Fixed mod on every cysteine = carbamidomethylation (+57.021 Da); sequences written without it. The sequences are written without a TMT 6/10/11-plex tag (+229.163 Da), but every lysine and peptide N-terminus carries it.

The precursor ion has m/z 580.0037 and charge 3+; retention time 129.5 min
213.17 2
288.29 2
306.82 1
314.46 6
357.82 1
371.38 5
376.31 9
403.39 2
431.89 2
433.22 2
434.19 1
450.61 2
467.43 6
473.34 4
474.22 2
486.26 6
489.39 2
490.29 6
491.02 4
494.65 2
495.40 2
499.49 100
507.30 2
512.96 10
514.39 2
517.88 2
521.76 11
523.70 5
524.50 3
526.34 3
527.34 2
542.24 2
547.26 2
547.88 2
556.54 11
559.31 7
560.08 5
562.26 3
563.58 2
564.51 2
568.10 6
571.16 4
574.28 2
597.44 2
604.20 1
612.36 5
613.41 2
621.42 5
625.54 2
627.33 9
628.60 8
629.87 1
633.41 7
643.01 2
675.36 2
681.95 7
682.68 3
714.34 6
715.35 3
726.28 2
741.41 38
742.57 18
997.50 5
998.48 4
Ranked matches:
1. VLGLEPDASPLEIR (prob. 99%)
PTMs: only the fixed ones; Precursor error: +1.0 ppm; Matched intensity: 54%; Bonds covered: 5 of 13; Protein match: protein-tyrosine-phosphatase (PAPYR_1863, A0ABQ8UYB5); Residues: 434-447; Order not shown by the fragments: V1-L4, P6-A8, P10-E12, I13-R14
Explained peaks:
- 288.29: y2
- 627.33: y5
- 714.34: y6
- 997.50: y9
- 499.49: y9 2+
- 612.36: b4
- 741.41: b5
- 512.96: b8 2+
- 556.54: b9 2+
- 613.41: b4 isotope
- 715.35: y6 isotope
- 742.57: b5 isotope
- 998.48: y9 isotope

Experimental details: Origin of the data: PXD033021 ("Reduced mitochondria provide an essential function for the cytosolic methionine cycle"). Sample from Paratrimastix pyriformis. Protease used: trypsin. The peptide ions were fragmented by CID; the mass spectrometer was Orbitrap Fusion. Fragment tolerance: 0.5 m/z.